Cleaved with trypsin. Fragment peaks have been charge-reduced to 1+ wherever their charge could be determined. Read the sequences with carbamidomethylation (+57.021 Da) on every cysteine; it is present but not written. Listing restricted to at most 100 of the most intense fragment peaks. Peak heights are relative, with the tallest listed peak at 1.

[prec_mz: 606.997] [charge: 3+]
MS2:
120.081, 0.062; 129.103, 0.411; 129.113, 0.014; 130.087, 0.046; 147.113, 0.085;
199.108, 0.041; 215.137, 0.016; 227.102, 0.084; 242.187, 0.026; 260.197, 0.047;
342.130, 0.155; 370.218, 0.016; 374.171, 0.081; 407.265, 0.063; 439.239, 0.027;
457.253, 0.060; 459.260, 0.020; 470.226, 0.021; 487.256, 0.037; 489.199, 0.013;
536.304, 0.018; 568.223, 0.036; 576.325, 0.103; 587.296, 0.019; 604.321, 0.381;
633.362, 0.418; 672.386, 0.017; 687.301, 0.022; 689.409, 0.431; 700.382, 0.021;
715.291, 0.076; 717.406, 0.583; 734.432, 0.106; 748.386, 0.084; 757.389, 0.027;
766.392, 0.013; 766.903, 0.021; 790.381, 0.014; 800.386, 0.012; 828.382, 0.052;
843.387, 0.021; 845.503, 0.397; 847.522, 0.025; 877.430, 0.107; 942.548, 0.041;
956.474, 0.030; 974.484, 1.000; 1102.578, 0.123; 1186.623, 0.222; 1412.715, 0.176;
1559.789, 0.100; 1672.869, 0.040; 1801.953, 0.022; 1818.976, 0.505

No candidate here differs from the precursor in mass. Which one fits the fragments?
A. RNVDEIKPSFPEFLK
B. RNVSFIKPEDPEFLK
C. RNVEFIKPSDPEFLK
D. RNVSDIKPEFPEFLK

The answer is RNVSFIKPEDPEFLK, option B. Matched fragment ions of the b and y series: 10 for A, 19 for B, 11 for C and 11 for D.

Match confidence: high
Peaks accounted for: 120.081 is Imm-F | 129.103 is y1-H2O | 129.113 is a1 | 130.087 is y1-NH3 | 147.113 is y1 | 199.108 is int PE-CO | 227.102 is int PE | 242.187 is y2-H2O | 260.197 is y2 | 342.130 is int PED | 370.218 is b3 | 374.171 is int PEF | 407.265 is y3 | 439.239 is b4-H2O | 457.253 is b4 | 470.226 is int KPED | 487.256 is int PEFL | 489.199 is int DPEF | 536.304 is y4 | 568.223 is int PEDPE | 576.325 is a5 | 587.296 is b5-NH3 | 604.321 is b5 | 633.362 is y5 | 689.409 is a6 | 700.382 is b6-NH3 | 715.291 is int PEDPEF | 717.406 is b6 | 748.386 is y6 | 845.503 is b7 | 877.430 is y7 | 942.548 is b8 | 956.474 is y8-H2O | 974.484 is y8 | 1102.578 is y9 | 1186.623 is b10 | 1412.715 is b12 | 1559.789 is b13 | 1672.869 is b14 | 1818.976 is p